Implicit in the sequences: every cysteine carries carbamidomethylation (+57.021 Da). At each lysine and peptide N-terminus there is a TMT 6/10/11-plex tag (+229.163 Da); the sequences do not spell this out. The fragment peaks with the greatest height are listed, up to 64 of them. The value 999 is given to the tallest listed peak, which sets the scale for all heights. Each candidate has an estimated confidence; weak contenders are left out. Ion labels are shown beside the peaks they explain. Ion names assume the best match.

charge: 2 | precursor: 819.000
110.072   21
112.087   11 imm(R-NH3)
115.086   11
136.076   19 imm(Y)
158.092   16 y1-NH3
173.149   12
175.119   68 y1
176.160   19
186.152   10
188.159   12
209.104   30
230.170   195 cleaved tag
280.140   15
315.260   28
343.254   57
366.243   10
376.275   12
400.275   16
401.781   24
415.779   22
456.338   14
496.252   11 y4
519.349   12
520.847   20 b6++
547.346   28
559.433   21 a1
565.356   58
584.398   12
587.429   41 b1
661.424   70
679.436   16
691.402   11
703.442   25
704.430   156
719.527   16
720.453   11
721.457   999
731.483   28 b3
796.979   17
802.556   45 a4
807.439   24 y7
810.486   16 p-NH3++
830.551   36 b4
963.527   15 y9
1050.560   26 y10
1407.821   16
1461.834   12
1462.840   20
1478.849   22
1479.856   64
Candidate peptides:
* KSGVPLTTGYR [good, 90%]
Modifications: only the fixed ones
Explained intensity: 24%
Protein match: Titin (Ttn, A2ASS6)
Organism: Mus musculus
Precursor neutral mass: 1635.985 Da
Order taken from the database: P5-L6, T8-Y10

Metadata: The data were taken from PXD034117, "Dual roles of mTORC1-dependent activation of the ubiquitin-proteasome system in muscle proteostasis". Sample: Mus musculus. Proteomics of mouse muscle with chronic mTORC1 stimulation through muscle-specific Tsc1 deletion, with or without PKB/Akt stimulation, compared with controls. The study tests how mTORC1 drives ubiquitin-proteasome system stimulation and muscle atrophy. Sample conditions: material: skeletal muscle. Cleaved with trypsin. The peptides were measured on Q Exactive HF.